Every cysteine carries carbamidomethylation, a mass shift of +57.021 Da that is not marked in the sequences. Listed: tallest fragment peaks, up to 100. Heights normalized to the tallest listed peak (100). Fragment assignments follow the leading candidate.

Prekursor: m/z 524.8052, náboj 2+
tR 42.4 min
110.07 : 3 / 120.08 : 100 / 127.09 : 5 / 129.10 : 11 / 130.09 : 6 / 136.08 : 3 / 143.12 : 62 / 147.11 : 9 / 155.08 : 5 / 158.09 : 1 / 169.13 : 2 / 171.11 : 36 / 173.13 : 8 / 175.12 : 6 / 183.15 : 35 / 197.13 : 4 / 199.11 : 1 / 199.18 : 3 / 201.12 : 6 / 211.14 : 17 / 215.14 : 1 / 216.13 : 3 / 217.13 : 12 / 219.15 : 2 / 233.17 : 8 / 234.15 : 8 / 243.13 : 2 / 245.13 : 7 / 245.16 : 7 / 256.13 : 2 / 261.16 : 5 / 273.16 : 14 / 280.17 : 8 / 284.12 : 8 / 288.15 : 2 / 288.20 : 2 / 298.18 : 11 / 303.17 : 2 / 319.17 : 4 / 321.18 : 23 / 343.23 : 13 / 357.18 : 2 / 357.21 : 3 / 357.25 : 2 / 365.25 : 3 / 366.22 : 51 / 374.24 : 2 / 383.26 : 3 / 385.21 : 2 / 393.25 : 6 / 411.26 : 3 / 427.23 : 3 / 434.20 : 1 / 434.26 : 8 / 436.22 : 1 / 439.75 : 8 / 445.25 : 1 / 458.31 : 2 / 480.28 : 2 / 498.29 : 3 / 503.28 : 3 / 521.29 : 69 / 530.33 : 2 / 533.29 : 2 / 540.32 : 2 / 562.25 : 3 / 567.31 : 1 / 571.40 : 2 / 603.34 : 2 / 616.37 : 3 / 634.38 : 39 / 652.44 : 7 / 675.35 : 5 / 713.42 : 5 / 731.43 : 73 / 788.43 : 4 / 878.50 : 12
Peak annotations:
| m/z | ion |
|---|---|
| 147.11 | y1+ |
| 234.15 | y2+ |
| 321.18 | y3+ |
| 434.26 | y4+ |
| 521.29 | y5+ |
| 634.38 | y6+ |
| 731.43 | y7+ |
| 366.22 | y7++ |
| 878.50 | y8+ |
| 439.75 | y8++ |
| 171.11 | b2+ |
| 129.10 | y1-H2O+ |
| 130.09 | y1-NH3+ |
| 216.13 | y2-H2O+ |
| 303.17 | y3-H2O+ |
| 503.28 | y5-H2O+ |
| 616.37 | y6-H2O+ |
| 713.42 | y7-H2O+ |
| 357.21 | y7-H2O++ |
| 480.28 | y9-H2O++ |
| 143.12 | a2+ |
| 173.13 | internal-IS-CO |
| 183.15 | internal-PI-CO |
| 201.12 | internal-IS |
| 211.14 | internal-PI |
| 217.13 | internal-FP-CO |
| 245.13 | internal-FP |
| 280.17 | internal-PIS-H2O |
| 288.15 | internal-SIS |
| 298.18 | internal-PIS |
| 411.26 | internal-PISI |
| 445.25 | internal-FPIS |
| 498.29 | internal-PISIS |
| 120.08 | Imm-F |
Best candidate: AVFPISISSK
Certainty: 0.99
Modifications: none
Formula: C49H81N11O14
Cleavages seen: 8 of 9
Protein: Vasoactive intestinal polypeptide receptor 2 (VIPR2, P41587)
Taxon: Homo sapiens
Measured neutral mass: 1047.596 Da
Stretches of unproven order: A1-V2

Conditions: The biological material was derived from Homo sapiens. The peptide ions were fragmented by HCD.